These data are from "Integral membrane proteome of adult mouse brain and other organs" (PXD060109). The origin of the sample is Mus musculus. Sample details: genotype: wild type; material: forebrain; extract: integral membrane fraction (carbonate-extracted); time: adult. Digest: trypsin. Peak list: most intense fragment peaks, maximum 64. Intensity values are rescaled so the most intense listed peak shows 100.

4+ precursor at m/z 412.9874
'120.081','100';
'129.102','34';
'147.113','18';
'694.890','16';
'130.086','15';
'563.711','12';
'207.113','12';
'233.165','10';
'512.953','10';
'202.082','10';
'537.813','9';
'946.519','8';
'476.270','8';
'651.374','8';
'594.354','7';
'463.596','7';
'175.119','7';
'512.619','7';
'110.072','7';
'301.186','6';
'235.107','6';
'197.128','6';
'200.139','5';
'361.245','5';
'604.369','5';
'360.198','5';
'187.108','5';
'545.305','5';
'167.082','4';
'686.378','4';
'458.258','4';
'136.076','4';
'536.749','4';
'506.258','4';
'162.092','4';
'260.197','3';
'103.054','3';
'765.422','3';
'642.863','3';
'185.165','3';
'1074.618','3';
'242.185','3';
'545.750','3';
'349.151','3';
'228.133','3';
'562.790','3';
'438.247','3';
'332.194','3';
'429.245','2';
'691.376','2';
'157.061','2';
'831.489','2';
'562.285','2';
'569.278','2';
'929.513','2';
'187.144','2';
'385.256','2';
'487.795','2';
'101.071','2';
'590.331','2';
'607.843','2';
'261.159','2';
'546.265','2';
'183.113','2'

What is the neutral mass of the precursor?
Result 1647.920 Da; calc: (m/z − 1.00728) × 4.

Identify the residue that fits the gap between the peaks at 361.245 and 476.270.
Observed difference: 115.025. Matching residue: aspartate (D). Residue mass: 115.027.

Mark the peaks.
imm F at 120.081, y(1)-H2O at 129.102, y(1) at 147.113, y(12)^2 at 694.890, y(1)-NH3 at 130.086, internal-FS-CO at 207.113, a(2) at 233.165, y(13)^3 13C at 512.953, internal-SN at 202.082, y(9)^2 at 537.813, y(8) at 946.519, y(4) at 476.270, y(11)^2 at 651.374, y(10)^2 at 594.354, y(12)^3 at 463.596, y(13)^3 at 512.619, internal-FS at 235.107, internal-NL-CO at 200.139, y(3) at 361.245, y(5) at 604.369, y(4)-H2O at 458.258, y(2) at 260.197, y(11)-NH3^2 at 642.863, y(9) at 1074.618, y(2)-H2O at 242.185, internal-FSN at 349.151, internal-NL at 228.133, y(7) at 831.489, b(2) at 261.159

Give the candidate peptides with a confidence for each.
  LFSNLKDNLKDTLK (confidence 99%)

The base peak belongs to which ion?
You are looking at imm F at m/z 120.081, which corresponds to the immonium ion of phenylalanine.